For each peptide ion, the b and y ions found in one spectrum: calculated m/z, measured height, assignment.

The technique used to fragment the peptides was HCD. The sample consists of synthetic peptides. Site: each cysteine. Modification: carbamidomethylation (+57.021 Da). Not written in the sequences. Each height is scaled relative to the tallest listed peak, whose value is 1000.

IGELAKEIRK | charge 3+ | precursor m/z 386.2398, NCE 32
(147.113 600)[y1] (171.113 110)[b2]
(300.155 460)[b3] (303.214 90)[y2]
(337.221 220)[y5++] (372.740 290)[y6++]
(416.298 370)[y3] (429.282 430)[y7++]
(493.803 70)[y8++] (522.314 1000)[y9++]
(545.341 990)[y4] (673.436 760)[y5]
(744.473 910)[y6] (857.557 240)[y7]

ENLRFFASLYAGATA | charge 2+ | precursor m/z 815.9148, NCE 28
(191.103 730)[y2] (244.093 40)[b2]
(262.140 60)[y3] (319.161 90)[y4]
(357.177 10)[b3] (390.198 170)[y5]
(483.246 110)[b8++] (513.278 80)[b4]
(539.788 260)[b9++] (553.262 110)[y6]
(621.319 400)[b10++] (656.838 300)[b11++]
(660.346 60)[b5] (666.346 30)[y7]
(685.349 440)[b12++] (720.867 100)[b13++]
(753.378 30)[y8] (771.391 260)[b14++]
(807.415 620)[b6] (878.452 310)[b7]
(965.484 260)[b8] (1078.568 1000)[b9]
(1241.631 600)[b10] (1312.668 510)[b11]
(1369.690 270)[b12] (1440.727 350)[b13]

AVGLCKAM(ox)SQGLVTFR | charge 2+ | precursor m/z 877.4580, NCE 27
(175.119 333)[y1] (228.134 500)[b3]
(322.187 167)[y2] (341.218 167)[b4]
(423.235 500)[y3] (501.249 167)[b5]
(522.303 333)[y4] (627.337 333)[y11++]
(692.409 333)[y6] (700.381 500)[b7]
(707.352 500)[y12++] (763.895 167)[y13++]
(792.405 1000)[y14++] (820.468 167)[y7]
(847.416 167)[b8] (907.500 500)[y8]
(1054.535 500)[y9] (1125.572 833)[y10]
(1253.667 333)[y11] (1413.698 333)[y12]

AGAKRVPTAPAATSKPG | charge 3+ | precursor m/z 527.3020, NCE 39
(129.066 50)[b2] (173.092 1000)[y2]
(200.103 10)[b3] (242.653 20)[b5++]
(292.187 20)[b6++] (301.187 50)[y3]
(340.714 20)[b7++] (364.701 190)[y8++]
(388.219 60)[y4] (391.238 40)[b8++]
(400.219 20)[y9++] (426.756 80)[b9++]
(475.283 100)[b10++] (484.299 100)[b5]
(489.267 50)[y5] (510.801 100)[b11++]
(546.320 60)[b12++] (560.304 100)[y6]
(583.367 80)[b6] (596.844 20)[b13++]
(631.341 100)[y7] (680.420 20)[b7]
(728.394 60)[y8] (781.468 80)[b8]
(852.505 220)[b9] (1020.595 30)[b11]
(1091.632 40)[b12] (1192.680 10)[b13]
(1252.701 20)[y13]

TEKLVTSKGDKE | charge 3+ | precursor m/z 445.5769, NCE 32
(148.060 1000)[y1] (231.098 460)[b2]
(276.155 350)[y2] (359.193 190)[b3]
(448.204 760)[y4] (472.277 480)[b4]
(488.769 250)[y9++] (552.817 840)[y10++]
(571.345 200)[b5] (576.299 340)[y5]
(617.338 390)[y11++] (663.331 450)[y6]
(764.378 810)[y7] (863.447 570)[y8]
(976.531 330)[y9]

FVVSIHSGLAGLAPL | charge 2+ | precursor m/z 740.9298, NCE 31
(229.155 1000)[y2] (247.144 130)[b2]
(300.192 80)[y3] (346.213 30)[b3]
(433.245 30)[b4] (468.269 20)[y10++]
(534.795 10)[b11++] (546.329 10)[b5]
(683.388 30)[b6] (770.420 20)[b7]
(827.441 20)[b8] (935.531 110)[y10]
(940.525 40)[b9] (1011.562 50)[b10]
(1048.615 20)[y11] (1068.584 90)[b11]
(1135.647 30)[y12] (1181.668 90)[b12]
(1234.715 30)[y13] (1252.705 170)[b13]

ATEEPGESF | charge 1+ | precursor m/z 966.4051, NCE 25
(302.135 20)[b3] (431.177 40)[b4]
(528.230 10)[b5] (536.235 1000)[y5]
(585.251 20)[b6] (665.278 50)[y6]
(714.294 140)[b7] (801.326 80)[b8]

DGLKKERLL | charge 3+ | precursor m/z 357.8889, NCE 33
(132.102 180)[y1] (173.056 90)[b2]
(245.186 60)[y2] (329.716 130)[y5++]
(393.763 980)[y6++] (401.287 330)[y3]
(414.235 180)[b4] (450.305 240)[y7++]
(470.782 120)[b8++] (478.816 910)[y8++]
(530.330 830)[y4] (542.330 30)[b5]
(658.425 1000)[y5] (786.520 200)[y6]

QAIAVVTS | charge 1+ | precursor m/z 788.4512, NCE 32
(200.103 560)[b2] (207.098 120)[y2]
(306.166 70)[y3] (313.187 990)[b3]
(384.224 1000)[b4] (483.293 670)[b5]
(582.361 160)[b6]

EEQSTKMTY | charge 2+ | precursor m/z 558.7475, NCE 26
(182.081 1000)[y1] (259.092 250)[b2]
(283.129 530)[y2] (387.151 90)[b3]
(414.169 70)[y3] (417.687 10)[b7++]
(429.705 190)[y7++] (468.211 50)[b8++]
(474.183 30)[b4] (494.226 20)[y8++]
(542.264 270)[y4] (575.231 20)[b5]
(643.312 280)[y5] (703.326 40)[b6]
(730.344 700)[y6] (834.366 170)[b7]
(858.403 310)[y7] (935.414 220)[b8]
(987.445 20)[y8]